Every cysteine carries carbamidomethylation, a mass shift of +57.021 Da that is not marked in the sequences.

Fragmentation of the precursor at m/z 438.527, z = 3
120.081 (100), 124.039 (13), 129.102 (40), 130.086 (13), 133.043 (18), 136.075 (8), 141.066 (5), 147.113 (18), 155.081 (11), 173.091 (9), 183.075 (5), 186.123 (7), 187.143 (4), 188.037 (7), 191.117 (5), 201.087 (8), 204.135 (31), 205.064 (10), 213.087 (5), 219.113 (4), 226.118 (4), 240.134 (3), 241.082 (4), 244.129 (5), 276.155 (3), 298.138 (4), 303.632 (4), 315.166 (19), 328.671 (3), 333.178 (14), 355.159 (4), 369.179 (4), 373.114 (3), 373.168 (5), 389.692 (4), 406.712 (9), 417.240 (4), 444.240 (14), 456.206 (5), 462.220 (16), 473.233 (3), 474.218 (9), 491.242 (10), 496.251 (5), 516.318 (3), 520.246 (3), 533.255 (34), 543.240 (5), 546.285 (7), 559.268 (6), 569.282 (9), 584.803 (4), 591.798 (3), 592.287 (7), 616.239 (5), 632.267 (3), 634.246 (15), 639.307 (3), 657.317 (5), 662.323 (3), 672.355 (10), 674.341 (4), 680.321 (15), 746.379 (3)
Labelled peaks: imm(F) 120.081, y1-H2O 129.102, y5 533.255, y2 204.135, y3-H2O 315.166, imm(C(cam)) 133.043, y1 147.113, y4 462.220, y6 680.321, b5 634.246, y3 333.178, y1-NH3 130.086, b4 474.218, internal-AE-CO 173.091, internal-AE 201.087, y2-H2O 186.123, b5-H2O 616.239, b4-H2O 456.206, internal-AE-H2O 183.075, b2 244.129, internal-FA-CO 191.117, b3 373.168, internal-FA 219.113, b3-H2O 355.159, b2-H2O 226.118, y6-H2O 662.323
Proposed sequence: DKETCFAEEGK 0.99
Chemical formula: C54H84N14O22S | Calculated monoisotopic mass: 1312.5605 Da | Intensity explained: 66% | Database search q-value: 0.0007 | Organism: Homo sapiens | Neutral mass: 1312.559 Da | Peptide ends: one end was not made by the enzyme | Order taken from the database: D1-K2

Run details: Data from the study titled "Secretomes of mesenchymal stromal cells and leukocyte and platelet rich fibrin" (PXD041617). Source organism: Homo sapiens. Sample details: material: L-PRF conditioned medium; extract: conditioned medium, 3 kDa ultrafiltration. Protease for the digest: trypsin. The measurements used LTQ Orbitrap Elite as the mass spectrometer and HCD for fragmentation.